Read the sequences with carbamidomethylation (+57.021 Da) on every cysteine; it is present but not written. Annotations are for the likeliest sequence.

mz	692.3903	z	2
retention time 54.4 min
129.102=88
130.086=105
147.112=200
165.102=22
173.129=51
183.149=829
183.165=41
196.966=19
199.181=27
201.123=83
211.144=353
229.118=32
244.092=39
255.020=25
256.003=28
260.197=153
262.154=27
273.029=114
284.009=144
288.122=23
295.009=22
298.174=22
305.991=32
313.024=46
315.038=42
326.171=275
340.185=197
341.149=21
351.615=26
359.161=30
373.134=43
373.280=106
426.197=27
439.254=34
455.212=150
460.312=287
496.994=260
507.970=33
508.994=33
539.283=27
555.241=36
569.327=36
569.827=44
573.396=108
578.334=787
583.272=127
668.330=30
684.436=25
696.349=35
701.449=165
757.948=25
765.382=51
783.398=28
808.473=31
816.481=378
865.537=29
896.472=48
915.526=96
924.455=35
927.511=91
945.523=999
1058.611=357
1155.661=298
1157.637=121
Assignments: y1 +K = 147.112; y2 +L = 260.197; y3 +L = 373.280; y4 +S = 460.312; y5 +I = 573.396; y6 +Q = 701.449; y7 +D = 816.481; y8 +E = 945.523; y9 +I = 1058.611; y10 +P = 1155.661; y10^2 = 578.334; b2 +DL = 229.118; b3 +P = 326.171; b4 +I = 439.254; y1-H2O = 129.102; y1-NH3 = 130.086; y8-H2O = 927.511; y10-H2O^2 = 569.327; a2 = 201.123; a3 = 298.174; int(LP-CO) = 183.149; int(LP) = 211.144; int(DQ) = 244.092; int(PIE) = 340.185; int(EDQ) = 373.134; int(PIED) = 455.212; int(PIEDQ) = 583.272; y10-H2O^2 iso1 = 569.827
Likeliest peptide: DLPIEDQISLLK
Confidence: near certain
Modifications: none; Formula: C62H106N14O21; Bond coverage: 10 of 11

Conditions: The sample under study is from Homo sapiens. The digestion used trypsin. Fragmentation by HCD.